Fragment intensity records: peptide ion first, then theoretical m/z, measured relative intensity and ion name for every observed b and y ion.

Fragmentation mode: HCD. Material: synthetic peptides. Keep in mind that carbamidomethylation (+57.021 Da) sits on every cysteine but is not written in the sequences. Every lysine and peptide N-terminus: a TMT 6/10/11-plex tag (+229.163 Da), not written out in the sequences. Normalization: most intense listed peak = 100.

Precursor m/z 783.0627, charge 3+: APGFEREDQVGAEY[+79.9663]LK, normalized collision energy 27
- 301.207 | 46 [b1]
- 376.276 | 13 [y1]
- 444.250 | 4 [b6 2+]
- 495.249 | 3 [y6 2+]
- 508.772 | 8 [b7 2+]
- 566.285 | 100 [b8 2+]
- 630.315 | 17 [b9 2+]
- 679.849 | 24 [b10 2+]
- 708.359 | 11 [b11 2+]
- 732.389 | 10 [y3]
- 743.878 | 10 [b12 2+]
- 808.399 | 11 [b13 2+]
- 808.898 | 20 [y11 2+]
- 861.432 | 5 [y4]
- 932.469 | 5 [y5]
- 986.456 | 7 [b15 2+]
- 989.491 | 18 [y6]
- 1023.990 | 36 [y15 2+]
- 1088.559 | 4 [y7]
- 1216.618 | 6 [y8]

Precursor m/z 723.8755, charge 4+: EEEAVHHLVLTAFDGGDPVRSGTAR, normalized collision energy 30
- 175.119 | 12 [y1]
- 359.213 | 2 [b1]
- 422.243 | 100 [y8 2+]
- 462.735 | 22 [b6 2+]
- 531.264 | 79 [b7 2+]
- 536.778 | 60 [y11 2+]
- 587.806 | 64 [b8 2+]
- 594.292 | 3 [y12 2+]
- 617.298 | 6 [b3]
- 637.341 | 54 [b9 2+]
- 657.013 | 39 [y19 3+]
- 667.826 | 14 [y13 2+]
- 688.335 | 10 [b4]
- 693.883 | 26 [b10 2+]
- 702.699 | 14 [y20 3+]
- 703.345 | 29 [y14 2+]
- 744.406 | 4 [b11 2+]
- 753.868 | 39 [y15 2+]
- 759.401 | 7 [y22 3+]
- 779.925 | 5 [b12 2+]
- 787.404 | 42 [b5]
- 801.415 | 3 [b20 3+]
- 810.410 | 54 [y16 2+]
- 843.480 | 18 [y8]
- 859.945 | 97 [y17 2+]
- 910.973 | 19 [b14 2+]
- 916.487 | 79 [y18 2+]
- 924.462 | 59 [b6]
- 985.016 | 15 [y19 2+]
- 1025.508 | 28 [b17 2+]

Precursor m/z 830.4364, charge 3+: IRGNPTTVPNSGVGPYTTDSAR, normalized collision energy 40
- 175.119 | 40 [y1]
- 246.156 | 7 [y2]
- 250.181 | 2 [b2 2+]
- 333.188 | 100 [y3]
- 335.714 | 14 [b4 2+]
- 343.254 | 7 [b1]
- 384.240 | 13 [b5 2+]
- 434.764 | 45 [b6 2+]
- 448.215 | 12 [y4]
- 455.717 | 3 [y8 2+]
- 484.228 | 2 [y9 2+]
- 485.288 | 75 [b7 2+]
- 499.355 | 7 [b2]
- 534.822 | 27 [b8 2+]
- 549.263 | 21 [y5]
- 556.377 | 4 [b3]
- 583.348 | 3 [b9 2+]
- 640.370 | 9 [b10 2+]
- 650.310 | 33 [y6]
- 670.420 | 16 [b4]
- 683.886 | 5 [b11 2+]
- 712.396 | 10 [b12 2+]
- 761.931 | 3 [b13 2+]
- 790.441 | 2 [b14 2+]
- 813.374 | 23 [y7]
- 868.520 | 11 [b6]
- 910.427 | 45 [y8]
- 967.448 | 97 [y9]
- 969.568 | 43 [b7]
- 1066.516 | 18 [y10]
- 1068.636 | 29 [b8]
- 1123.538 | 28 [y11]
- 1210.570 | 29 [y12]
- 1279.732 | 3 [b10]
- 1324.613 | 17 [y13]
- 1421.666 | 47 [y14]

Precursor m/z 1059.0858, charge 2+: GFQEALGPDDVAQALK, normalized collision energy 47
- 287.192 | 81 [b1]
- 376.276 | 30 [y1]
- 434.260 | 70 [b2]
- 489.360 | 12 [y2]
- 560.397 | 8 [y3]
- 562.319 | 82 [b3]
- 691.361 | 100 [b4]
- 762.398 | 43 [b5]
- 875.482 | 12 [b6]
- 932.504 | 5 [b7]
- 1144.584 | 2 [b9]
- 1259.611 | 3 [b10]

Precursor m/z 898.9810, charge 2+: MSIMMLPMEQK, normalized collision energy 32
- 361.211 | 27 [b1]
- 376.276 | 24 [y1]
- 431.239 | 3 [y5 2+]
- 448.243 | 30 [b2]
- 504.334 | 25 [y2]
- 561.327 | 30 [b3]
- 633.377 | 11 [y3]
- 692.367 | 42 [b4]
- 764.417 | 6 [y4]
- 823.408 | 52 [b5]
- 861.470 | 100 [y5]
- 936.492 | 50 [b6]
- 974.554 | 22 [y6]
- 1105.595 | 10 [y7]
- 1236.635 | 11 [y8]
- 1293.628 | 2 [b9]
- 1349.719 | 3 [y9]
- 1436.751 | 5 [y10]

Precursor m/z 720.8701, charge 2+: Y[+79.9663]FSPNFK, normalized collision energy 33
- 367.724 | 2 [y4 2+]
- 376.276 | 67 [y1]
- 473.200 | 70 [b1]
- 523.344 | 33 [y2]
- 620.268 | 31 [b2]
- 637.387 | 11 [y3]
- 707.300 | 50 [b3]
- 734.440 | 100 [y4]
- 821.472 | 38 [y5]
- 918.396 | 18 [b5]
- 968.540 | 29 [y6]
- 1065.464 | 15 [b6]

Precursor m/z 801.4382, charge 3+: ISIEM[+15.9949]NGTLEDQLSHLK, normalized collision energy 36
- 313.713 | 38 [y3 2+]
- 343.254 | 27 [b1]
- 357.229 | 26 [y4 2+]
- 376.276 | 90 [y1]
- 413.771 | 5 [y5 2+]
- 430.286 | 17 [b2]
- 477.800 | 11 [y6 2+]
- 489.360 | 98 [y2]
- 535.314 | 14 [y7 2+]
- 543.370 | 24 [b3]
- 599.835 | 5 [y8 2+]
- 626.419 | 58 [y3]
- 656.377 | 12 [y9 2+]
- 672.413 | 45 [b4]
- 706.901 | 3 [y10 2+]
- 713.451 | 100 [y4]
- 792.433 | 5 [y12 2+]
- 819.448 | 13 [b5]
- 826.535 | 33 [y5]
- 933.491 | 9 [b6]
- 954.593 | 9 [y6]
- 990.513 | 13 [b7]
- 1069.620 | 17 [y7]
- 1091.560 | 26 [b8]
- 1198.663 | 12 [y8]
- 1204.645 | 5 [b9]
- 1333.687 | 5 [b10]
- 1448.714 | 9 [b11]

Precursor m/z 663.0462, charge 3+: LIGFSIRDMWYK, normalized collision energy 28
- 343.254 | 67 [b1]
- 376.276 | 81 [y1]
- 456.338 | 37 [b2]
- 508.826 | 28 [b7 2+]
- 513.360 | 12 [b3]
- 539.339 | 78 [y2]
- 566.340 | 77 [b8 2+]
- 620.839 | 8 [y7 2+]
- 631.860 | 17 [b9 2+]
- 660.428 | 21 [b4]
- 724.900 | 13 [b10 2+]
- 725.418 | 64 [y3]
- 747.460 | 34 [b5]
- 766.400 | 70 [y10 2+]
- 806.431 | 23 [b11 2+]
- 822.942 | 100 [y11 2+]
- 856.459 | 42 [y4]
- 860.544 | 15 [b6]
- 971.486 | 44 [y5]

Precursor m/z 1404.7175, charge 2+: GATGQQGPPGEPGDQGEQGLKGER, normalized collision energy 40
- 175.119 | 24 [y1]
- 287.192 | 30 [b1]
- 358.229 | 41 [b2]
- 361.183 | 22 [y3]
- 459.276 | 46 [b3]
- 516.298 | 36 [b4]
- 644.357 | 100 [b5]
- 718.441 | 17 [y4]
- 772.415 | 93 [b6]
- 800.418 | 16 [y13 2+]
- 829.437 | 84 [b7]
- 888.546 | 30 [y6]
- 941.976 | 18 [y16 2+]
- 1016.605 | 35 [y7]
- 1080.564 | 25 [b10]
- 1202.669 | 20 [y9]
- 1209.606 | 26 [b11]
- 1330.728 | 69 [y10]
- 1445.755 | 16 [y11]
- 1599.829 | 37 [y13]

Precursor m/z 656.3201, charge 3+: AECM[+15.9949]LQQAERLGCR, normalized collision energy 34
- 175.119 | 100 [y1]
- 331.182 | 100 [y5 2+]
- 430.250 | 50 [b2]
- 505.255 | 50 [y4]
- 590.281 | 100 [b3]
- 737.316 | 50 [b4]

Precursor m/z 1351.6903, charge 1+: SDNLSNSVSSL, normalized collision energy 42
- 317.202 | 19 [b1]
- 432.229 | 100 [b2]
- 546.272 | 68 [b3]
- 659.356 | 19 [b4]
- 746.388 | 14 [b5]
- 860.431 | 16 [b6]
- 947.463 | 5 [b7]